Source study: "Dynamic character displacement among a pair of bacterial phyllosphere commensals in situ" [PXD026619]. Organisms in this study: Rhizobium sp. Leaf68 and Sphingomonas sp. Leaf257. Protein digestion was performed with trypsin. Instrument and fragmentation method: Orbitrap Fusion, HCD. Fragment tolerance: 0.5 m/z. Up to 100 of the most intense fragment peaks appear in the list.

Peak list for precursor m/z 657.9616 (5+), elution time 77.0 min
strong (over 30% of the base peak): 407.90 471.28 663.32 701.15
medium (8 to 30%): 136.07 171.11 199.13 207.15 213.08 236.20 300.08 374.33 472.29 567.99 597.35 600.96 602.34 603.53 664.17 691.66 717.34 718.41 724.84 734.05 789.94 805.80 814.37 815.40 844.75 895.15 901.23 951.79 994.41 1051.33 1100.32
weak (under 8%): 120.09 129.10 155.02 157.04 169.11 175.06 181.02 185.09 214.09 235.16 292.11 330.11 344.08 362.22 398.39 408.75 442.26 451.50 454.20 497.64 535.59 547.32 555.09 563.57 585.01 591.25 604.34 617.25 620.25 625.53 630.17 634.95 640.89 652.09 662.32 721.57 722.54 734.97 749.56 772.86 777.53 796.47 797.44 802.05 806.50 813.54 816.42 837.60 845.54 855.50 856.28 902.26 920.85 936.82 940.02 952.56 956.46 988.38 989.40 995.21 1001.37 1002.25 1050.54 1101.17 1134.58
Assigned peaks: [(175.06, "y1 +R"), (374.33, "y3 +AQ"), (471.28, "y4 +P"), (236.20, "y4++"), (602.34, "y5 +M"), (717.34, "y6 +D"), (814.37, "y7 +P"), (407.90, "y7++"), (988.38, "y9 +SS"), (199.13, "b2 +VV"), (362.22, "b3 +Y"), (547.32, "b5 +QG"), (956.46, "b9"), (844.75, "b16++"), (901.23, "b17++ +I"), (994.41, "b19++ +AD"), (663.32, "b19+++"), (701.15, "b20+++ +L"), (1100.32, "b21++ +V"), (734.05, "b21+++"), (454.20, "y4-NH3"), (171.11, "a2"), (136.07, "immonium Y"), (603.53, "y5 isotope"), (815.40, "y7 isotope"), (989.40, "y9 isotope")]
Leading candidate: VVYQGPIKAPIKAGQHIADLVVSSPDMPAQR
Reliability: 0.99
Next best: none close
Calculated monoisotopic mass: 3284.7704 Da; Bonds covered: 16 of 30; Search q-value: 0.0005; Neutral mass: 3284.772 Da; Stretches of unproven order: Q4-G5, P6-A9, P10-H16, A18-D19, A29-Q30